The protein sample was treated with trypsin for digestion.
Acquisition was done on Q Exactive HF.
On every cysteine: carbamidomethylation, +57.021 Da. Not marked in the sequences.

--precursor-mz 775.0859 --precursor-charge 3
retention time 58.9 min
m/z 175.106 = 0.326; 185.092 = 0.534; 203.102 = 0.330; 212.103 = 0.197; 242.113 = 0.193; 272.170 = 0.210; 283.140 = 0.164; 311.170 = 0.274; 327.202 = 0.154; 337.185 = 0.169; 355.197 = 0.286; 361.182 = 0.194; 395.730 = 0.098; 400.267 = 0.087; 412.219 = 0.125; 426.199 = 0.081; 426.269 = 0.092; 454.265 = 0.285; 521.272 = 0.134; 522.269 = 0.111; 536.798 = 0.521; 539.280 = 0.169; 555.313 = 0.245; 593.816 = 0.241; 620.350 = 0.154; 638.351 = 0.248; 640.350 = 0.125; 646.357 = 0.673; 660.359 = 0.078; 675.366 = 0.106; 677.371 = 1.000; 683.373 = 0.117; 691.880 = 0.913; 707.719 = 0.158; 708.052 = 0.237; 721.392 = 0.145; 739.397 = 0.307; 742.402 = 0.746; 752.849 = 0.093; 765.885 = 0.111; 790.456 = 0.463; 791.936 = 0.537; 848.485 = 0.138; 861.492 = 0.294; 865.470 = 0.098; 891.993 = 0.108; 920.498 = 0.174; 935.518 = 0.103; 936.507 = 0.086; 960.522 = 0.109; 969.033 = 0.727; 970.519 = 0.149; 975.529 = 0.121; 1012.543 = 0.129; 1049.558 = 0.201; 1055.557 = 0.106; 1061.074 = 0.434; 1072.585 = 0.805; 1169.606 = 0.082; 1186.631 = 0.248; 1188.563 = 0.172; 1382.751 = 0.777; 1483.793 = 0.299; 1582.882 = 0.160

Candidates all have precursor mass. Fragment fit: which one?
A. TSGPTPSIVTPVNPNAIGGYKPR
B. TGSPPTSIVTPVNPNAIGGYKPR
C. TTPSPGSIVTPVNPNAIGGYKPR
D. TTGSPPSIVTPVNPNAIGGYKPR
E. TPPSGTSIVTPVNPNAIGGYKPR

TTPSPGSIVTPVNPNAIGGYKPR, candidate C.

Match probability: 99%
Identified fragments:
- 272.170: y2+
- 400.267: y3+
- 620.350: y5+
- 677.371: y6+
- 790.456: y7+
- 395.730: y7++
- 861.492: y8+
- 975.529: y9+
- 1072.585: y10+
- 536.798: y10++
- 1186.631: y11+
- 593.816: y11++
- 1382.751: y13+
- 691.880: y13++
- 1483.793: y14+
- 742.402: y14++
- 1582.882: y15+
- 791.936: y15++
- 848.485: y16++
- 891.993: y17++
- 920.498: y18++
- 969.033: y19++
- 1012.543: y20++
- 675.366: y20+++
- 1061.074: y21++
- 707.719: y21+++
- 203.102: b2+
- 1055.557: y10-NH3+
- 1169.606: y11-NH3+
- 683.373: y13-NH3++
- 960.522: y19-NH3++
- 185.092: b2-H2O+
- 175.106: a2+
- 212.103: internal NP
- 242.113: internal SPG
- 283.140: internal PNA
- 311.170: internal PVN
- 355.197: internal PGSI
- 412.219: internal TPVN
- 426.199: internal PSPGS
- 454.265: internal PGSIV
- 522.269: internal PVNPN
- 539.280: internal PSPGSI
- 555.313: internal PGSIVT
- 708.052: y21+++ isotope